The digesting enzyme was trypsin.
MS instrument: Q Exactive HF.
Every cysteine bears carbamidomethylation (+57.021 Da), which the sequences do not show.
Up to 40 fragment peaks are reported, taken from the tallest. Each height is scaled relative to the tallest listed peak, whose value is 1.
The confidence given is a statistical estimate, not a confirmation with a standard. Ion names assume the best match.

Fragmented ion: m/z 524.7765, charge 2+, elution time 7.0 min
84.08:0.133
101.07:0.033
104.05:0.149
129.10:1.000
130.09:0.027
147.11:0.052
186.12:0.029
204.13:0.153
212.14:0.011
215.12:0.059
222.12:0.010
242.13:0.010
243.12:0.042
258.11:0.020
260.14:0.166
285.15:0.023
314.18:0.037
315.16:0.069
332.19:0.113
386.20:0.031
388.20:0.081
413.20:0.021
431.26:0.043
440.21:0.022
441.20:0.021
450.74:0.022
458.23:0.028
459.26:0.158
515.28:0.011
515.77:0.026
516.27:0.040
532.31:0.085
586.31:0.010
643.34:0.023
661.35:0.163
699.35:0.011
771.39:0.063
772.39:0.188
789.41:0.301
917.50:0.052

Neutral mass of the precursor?
A neutral mass of 1047.538 Da follows from (m/z − 1.00728) × 2.

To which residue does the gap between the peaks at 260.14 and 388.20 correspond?
With a residue mass of 128.06, glutamine (Q) matches the gap of 128.06.

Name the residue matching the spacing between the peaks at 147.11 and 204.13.
The observed gap, 57.02, agrees with the residue mass of glycine (G), 57.02.

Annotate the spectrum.
147.11 (y1), 204.13 (y2), 332.19 (y3), 431.26 (y4), 532.31 (y5), 661.35 (y6), 789.41 (y7), 917.50 (y8), 459.26 (y8 2+), 260.14 (b2), 388.20 (b3), 129.10 (y1-H2O), 130.09 (y1-NH3), 186.12 (y2-H2O), 314.18 (y3-H2O), 315.16 (y3-NH3), 515.28 (y5-NH3), 643.34 (y6-H2O), 771.39 (y7-H2O), 772.39 (y7-NH3), 386.20 (y7-H2O 2+), 450.74 (y8-NH3 2+), 242.13 (b2-H2O), 243.12 (b2-NH3), 699.35 (b6-H2O), 515.77 (precursor-H2O 2+), 516.27 (precursor-NH3 2+), 258.11 (QE internal), 285.15 (VQG internal), 458.23 (QETV internal), 84.08 (immonium K-NH3), 101.07 (immonium Q), 104.05 (immonium M)

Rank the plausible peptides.
#1 MKQETVQGK (99%)

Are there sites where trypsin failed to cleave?
Yes: after K2 (1 in all).